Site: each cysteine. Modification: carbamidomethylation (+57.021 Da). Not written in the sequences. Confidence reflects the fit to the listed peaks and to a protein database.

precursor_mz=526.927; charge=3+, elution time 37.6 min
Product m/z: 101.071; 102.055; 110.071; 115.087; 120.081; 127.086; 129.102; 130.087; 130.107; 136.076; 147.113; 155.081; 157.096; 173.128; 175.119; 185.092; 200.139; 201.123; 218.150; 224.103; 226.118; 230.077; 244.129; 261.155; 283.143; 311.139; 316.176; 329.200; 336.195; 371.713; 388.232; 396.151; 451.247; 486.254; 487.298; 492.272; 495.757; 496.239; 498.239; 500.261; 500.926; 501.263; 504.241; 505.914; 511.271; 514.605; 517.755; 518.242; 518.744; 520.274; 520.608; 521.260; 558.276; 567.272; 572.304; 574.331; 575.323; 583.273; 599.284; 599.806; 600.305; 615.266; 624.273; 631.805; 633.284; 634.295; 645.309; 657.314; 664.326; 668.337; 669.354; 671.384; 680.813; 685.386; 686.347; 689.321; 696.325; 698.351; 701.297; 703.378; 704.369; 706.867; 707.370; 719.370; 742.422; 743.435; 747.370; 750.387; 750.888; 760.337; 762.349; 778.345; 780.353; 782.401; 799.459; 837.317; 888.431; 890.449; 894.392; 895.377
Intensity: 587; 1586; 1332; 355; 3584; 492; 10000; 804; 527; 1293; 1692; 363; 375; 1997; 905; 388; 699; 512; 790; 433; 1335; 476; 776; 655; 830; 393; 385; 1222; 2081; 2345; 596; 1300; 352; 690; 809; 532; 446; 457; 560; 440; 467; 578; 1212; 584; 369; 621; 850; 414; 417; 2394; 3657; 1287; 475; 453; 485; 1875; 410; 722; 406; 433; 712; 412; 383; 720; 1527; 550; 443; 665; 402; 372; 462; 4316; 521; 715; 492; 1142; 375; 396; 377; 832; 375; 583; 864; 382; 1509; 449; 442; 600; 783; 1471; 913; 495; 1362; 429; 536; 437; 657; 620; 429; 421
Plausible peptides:
- AKKDELNFENENK, 0.90
Formula: C67H107N19O25 | Calculated mass: 1577.7686 Da | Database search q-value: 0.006 | Organism: Bacteroides intestinalis | Precursor neutral mass: 1577.759 Da | Residues the ladder does not order: A1-K2, K3-E5, N10-E11
Assigned peaks:
147.113	y1+
261.155	y2+
504.241	y4+
633.284	y5+
780.353	y6+
894.392	y7+
200.139	b2+
572.304	b5+
685.386	b6+
129.102	y1-H2O+
130.087	y1-NH3+
244.129	y2-NH3+
615.266	y5-H2O+
782.401	b7-NH3+
102.055	immonium E
120.081	immonium F
130.107	y1-H2O+ isotope

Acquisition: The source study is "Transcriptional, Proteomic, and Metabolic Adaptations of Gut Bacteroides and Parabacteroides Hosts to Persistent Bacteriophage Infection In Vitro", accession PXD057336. enzyme=trypsin. Mass spectrometer: Orbitrap Exploris 480. Fragmentation method: HCD.